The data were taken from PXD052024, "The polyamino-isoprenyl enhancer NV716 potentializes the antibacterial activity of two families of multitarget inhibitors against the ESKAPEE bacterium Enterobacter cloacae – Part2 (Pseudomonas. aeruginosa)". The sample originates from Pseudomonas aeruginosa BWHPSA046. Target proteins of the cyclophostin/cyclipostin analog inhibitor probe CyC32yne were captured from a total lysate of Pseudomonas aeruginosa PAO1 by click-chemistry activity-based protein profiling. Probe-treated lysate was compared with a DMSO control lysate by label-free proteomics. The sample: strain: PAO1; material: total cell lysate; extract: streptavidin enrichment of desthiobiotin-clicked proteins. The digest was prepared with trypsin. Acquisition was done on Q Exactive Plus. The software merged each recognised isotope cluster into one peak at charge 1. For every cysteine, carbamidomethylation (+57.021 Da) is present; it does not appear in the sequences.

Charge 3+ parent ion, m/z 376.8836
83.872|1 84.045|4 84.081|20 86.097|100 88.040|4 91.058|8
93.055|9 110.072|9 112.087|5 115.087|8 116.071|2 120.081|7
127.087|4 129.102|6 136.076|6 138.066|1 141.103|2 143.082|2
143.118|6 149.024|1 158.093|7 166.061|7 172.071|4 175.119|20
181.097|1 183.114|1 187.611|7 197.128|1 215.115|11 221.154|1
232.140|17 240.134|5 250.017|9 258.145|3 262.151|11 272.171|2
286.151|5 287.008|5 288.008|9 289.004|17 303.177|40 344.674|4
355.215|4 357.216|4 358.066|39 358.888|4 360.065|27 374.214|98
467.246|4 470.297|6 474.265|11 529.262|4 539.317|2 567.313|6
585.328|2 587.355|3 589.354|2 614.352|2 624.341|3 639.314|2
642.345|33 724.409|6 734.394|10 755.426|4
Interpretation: KEVLDGIAAGR - 99%
Modifications: none | Calculated monoisotopic mass: 1127.6299 Da | Intensity explained: 62% | Cleavages seen: 9 of 10 | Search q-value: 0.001 | Neutral mass: 1127.629 Da
Labelled peaks: 175.12 y1; 232.14 y2; 303.18 y3; 374.21 y4; 187.61 y4++; 258.15 b2; 357.22 b3; 470.30 b4; 585.33 b5; 642.35 b6; 755.43 b7; 158.09 y1-NH3; 215.12 y2-NH3; 286.15 y3-NH3; 240.13 b2-H2O; 567.31 b5-H2O; 624.34 b6-H2O; 614.35 a6; 115.09 int AA-CO; 143.08 int AA; 84.05 imm E-H2O; 84.08 imm K-NH3; 86.10 imm L/I; 88.04 imm D; 112.09 imm R-NH3